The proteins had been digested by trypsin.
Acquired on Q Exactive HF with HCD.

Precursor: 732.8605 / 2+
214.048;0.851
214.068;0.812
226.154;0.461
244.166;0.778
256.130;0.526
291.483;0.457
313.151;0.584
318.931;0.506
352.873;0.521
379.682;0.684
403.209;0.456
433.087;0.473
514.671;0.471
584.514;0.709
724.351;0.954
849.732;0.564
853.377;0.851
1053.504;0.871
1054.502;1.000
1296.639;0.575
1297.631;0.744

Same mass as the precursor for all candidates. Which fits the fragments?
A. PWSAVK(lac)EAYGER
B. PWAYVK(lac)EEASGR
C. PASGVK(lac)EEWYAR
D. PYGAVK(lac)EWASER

Answer C: PASGVK(lac)EEWYAR. b and y ions matched in the spectrum: 0 for A, 0 for B, 6 for C and 0 for D.

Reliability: high
What each peak is: 1054.502 is y7 iso1 | 724.351 is y5 | 1053.504 is y7 | 853.377 is y6 | 1297.631 is y10 iso1 | 313.151 is b4 | 1296.639 is y10 | 256.130 is b3